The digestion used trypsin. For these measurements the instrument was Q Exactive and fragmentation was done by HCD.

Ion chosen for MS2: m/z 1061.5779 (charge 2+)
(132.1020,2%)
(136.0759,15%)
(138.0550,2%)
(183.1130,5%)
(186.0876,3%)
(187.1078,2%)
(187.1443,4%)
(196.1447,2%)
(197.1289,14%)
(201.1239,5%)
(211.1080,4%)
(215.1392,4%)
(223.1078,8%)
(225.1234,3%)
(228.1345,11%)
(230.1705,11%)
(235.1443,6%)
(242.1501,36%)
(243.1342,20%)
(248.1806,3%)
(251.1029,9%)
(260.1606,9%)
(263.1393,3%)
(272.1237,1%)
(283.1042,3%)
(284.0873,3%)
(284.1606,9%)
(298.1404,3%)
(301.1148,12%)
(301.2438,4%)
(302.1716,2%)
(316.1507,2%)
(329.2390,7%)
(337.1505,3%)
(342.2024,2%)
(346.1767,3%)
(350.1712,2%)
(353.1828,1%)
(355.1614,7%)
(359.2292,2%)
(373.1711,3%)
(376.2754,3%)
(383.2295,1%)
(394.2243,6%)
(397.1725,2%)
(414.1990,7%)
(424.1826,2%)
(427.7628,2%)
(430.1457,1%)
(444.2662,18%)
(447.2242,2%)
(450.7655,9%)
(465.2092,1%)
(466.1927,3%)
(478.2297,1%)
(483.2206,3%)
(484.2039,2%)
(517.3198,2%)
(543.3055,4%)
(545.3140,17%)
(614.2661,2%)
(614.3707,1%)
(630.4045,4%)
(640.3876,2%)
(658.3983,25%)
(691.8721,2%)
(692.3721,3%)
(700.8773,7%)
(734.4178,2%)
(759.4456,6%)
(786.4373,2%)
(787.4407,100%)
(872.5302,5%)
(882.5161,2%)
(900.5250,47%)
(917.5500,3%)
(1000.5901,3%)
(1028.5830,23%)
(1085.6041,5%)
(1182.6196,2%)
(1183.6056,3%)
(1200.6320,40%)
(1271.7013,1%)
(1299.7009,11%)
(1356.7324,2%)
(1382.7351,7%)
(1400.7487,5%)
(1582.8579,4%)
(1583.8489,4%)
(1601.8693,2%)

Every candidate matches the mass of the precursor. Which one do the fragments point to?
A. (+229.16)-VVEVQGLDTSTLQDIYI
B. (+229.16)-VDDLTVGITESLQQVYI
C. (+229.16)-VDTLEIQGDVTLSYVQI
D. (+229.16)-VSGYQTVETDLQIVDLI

(C)
A count of matched b and y ions gives 2 for A, 3 for B, 14 for C and 2 for D.

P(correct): 99%
Ions assigned: b5 787.4407, b6 900.5250, b9 1200.6320, y2-H2O 242.1501, b4 658.3983, b7 1028.5830, y2-NH3 243.1342, b2 444.2662, b3 545.3140, imm Y 136.0759, internal TL-H2O 197.1289, internal QGD 301.1148, whole tag 230.1705, b10 1299.7009, internal VQ 228.1345, internal SY 251.1029, y2 260.1606, internal TLS-H2O 284.1606, internal SY-CO 223.1078, b1 329.2390, b11-H2O 1382.7351, internal IQGD 414.1990, a5 759.4456, internal YV-CO 235.1443, b8 1085.6041, b11 1400.7487, internal VT-H2O 183.1130, internal VT 201.1239, a6 872.5302, b13-NH3 1583.8489, internal TL-CO 187.1443, b13-H2O 1582.8579, a1 301.2438, internal TL 215.1392, a4 630.4045, b9-NH3 1183.6056, internal QG 186.0876, internal DVT-H2O 298.1404, internal YV 263.1393, internal GDVT 373.1711, a7 1000.5901, y3 359.2292, b4-H2O 640.3876, internal SYV 350.1712, y3-NH3 342.2024, a3 517.3198, internal TLS 302.1716, b9-H2O 1182.6196, b6-H2O 882.5161, internal DVT 316.1507, y1 132.1020, a10 1271.7013, internal SYVQ 478.2297, internal GDV 272.1237